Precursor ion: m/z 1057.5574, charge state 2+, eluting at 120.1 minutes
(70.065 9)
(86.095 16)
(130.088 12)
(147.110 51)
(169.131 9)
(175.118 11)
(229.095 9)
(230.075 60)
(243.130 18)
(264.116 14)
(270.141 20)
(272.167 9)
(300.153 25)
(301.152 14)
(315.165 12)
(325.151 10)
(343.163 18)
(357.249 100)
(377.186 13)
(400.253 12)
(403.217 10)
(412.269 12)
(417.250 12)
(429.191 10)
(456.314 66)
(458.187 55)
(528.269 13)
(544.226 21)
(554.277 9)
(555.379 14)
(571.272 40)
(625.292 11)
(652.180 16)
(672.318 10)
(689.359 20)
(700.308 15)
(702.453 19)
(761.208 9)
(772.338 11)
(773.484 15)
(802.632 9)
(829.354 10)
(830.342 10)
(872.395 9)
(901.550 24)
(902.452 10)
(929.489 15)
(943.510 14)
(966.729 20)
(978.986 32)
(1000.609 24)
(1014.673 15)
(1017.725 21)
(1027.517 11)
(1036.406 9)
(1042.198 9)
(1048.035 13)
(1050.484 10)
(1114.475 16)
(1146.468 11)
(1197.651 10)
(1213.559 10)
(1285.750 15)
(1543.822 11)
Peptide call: (carb)-DALDIEEGDLVQAFVVPIK
Posterior probability: 90%
Precursor error: +2.8 ppm; Matched intensity: 59%; Bond coverage: 14 of 18; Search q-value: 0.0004; Source protein: Poly(3-hydroxyalkanoate) granule-associated 12 kDa protein (gap12, I3R9Z1); Location: 84-102; Taxon: Haloferax mediterranei; Stretches of unproven order: D1-A2, G8-L10, P17-I18
Fragment annotation: y3 (357.249), y4 (456.314), b2 (230.075), b4 (458.187), y1 (147.110), b5 (571.272), internal ALD (300.153), y8 (901.550), y9 (1000.609), y6 (702.453), b3 (343.163), internal IE (243.130), imm L/I (86.095), b10 (1114.475), b6 (700.308), y12 (1285.750), y7 (773.484), y5 (555.379), internal AFVV (417.250), a3 (315.165), y1-NH3 (130.088), y14 (1543.822), a6 (672.318), b11 (1213.559), b7 (829.354), b3-H2O (325.151), imm P (70.065)

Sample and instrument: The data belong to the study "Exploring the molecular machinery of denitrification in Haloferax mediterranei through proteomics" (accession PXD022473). The sample under study is from Haloferax mediterranei ATCC 33500. Sample conditions: strain: R-4 (ATCC 33500); material: membrane fraction (detergent micelles); genotype: wild type; treatment: anaerobic with 50 mM nitrate (denitrifying); time: 6 days anaerobic incubation; medium: 20% salt water with 0.5% yeast extract; extract: Triton X-100 solubilised membrane proteins; method: reversed-phase peptide LC, positive ESI QTOF, Auto MS/MS. Digestion: trypsin. The method of fragmentation was CID.